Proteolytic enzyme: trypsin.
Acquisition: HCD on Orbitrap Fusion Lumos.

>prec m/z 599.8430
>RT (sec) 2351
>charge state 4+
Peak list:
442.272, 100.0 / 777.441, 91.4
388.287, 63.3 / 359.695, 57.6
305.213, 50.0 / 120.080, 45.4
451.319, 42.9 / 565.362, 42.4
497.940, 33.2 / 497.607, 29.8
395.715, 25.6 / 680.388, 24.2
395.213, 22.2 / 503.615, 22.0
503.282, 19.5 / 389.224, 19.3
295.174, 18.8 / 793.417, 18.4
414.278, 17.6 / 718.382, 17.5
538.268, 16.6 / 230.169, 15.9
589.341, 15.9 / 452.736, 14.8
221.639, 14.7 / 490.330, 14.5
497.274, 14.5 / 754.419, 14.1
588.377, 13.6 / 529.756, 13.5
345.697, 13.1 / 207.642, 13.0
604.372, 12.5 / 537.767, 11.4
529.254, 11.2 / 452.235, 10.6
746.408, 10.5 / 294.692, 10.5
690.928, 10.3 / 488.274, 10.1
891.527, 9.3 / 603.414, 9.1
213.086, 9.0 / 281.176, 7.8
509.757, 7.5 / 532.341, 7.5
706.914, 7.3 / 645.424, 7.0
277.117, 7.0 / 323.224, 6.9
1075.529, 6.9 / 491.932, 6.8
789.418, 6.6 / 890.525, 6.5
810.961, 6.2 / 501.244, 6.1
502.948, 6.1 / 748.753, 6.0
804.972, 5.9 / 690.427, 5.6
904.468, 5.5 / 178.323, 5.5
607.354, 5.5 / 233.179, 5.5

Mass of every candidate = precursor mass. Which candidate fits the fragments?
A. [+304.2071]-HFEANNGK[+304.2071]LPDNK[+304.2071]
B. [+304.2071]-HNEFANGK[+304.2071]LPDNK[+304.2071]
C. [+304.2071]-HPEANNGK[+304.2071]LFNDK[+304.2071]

A.

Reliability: 0.99
Assignments: [(451.319, "y1 +K[+304.2071]"), (565.362, "y2 +N"), (680.388, "y3 +D"), (777.441, "y4 +P"), (389.224, "y4++"), (890.525, "y5 +L"), (690.427, "y7++ +GK[+304.2071]"), (442.272, "b1 +[+304.2071]-H"), (221.639, "b1++"), (589.341, "b2 +F"), (295.174, "b2++"), (718.382, "b3 +E"), (359.695, "b3++"), (789.418, "b4 +A"), (395.213, "b4++"), (452.235, "b5++ +N"), (537.767, "b7++ +NG"), (502.948, "b8+++ +K[+304.2071]"), (529.254, "b7-NH3++"), (414.278, "a1"), (213.086, "int. PD"), (277.117, "int. FE"), (490.330, "int. GK[+304.2071]"), (603.414, "int. GK[+304.2071]L"), (604.372, "int. NGK[+304.2071]"), (120.080, "Imm-F"), (305.213, "cleaved tag"), (529.756, "b7-NH3++ iso1")]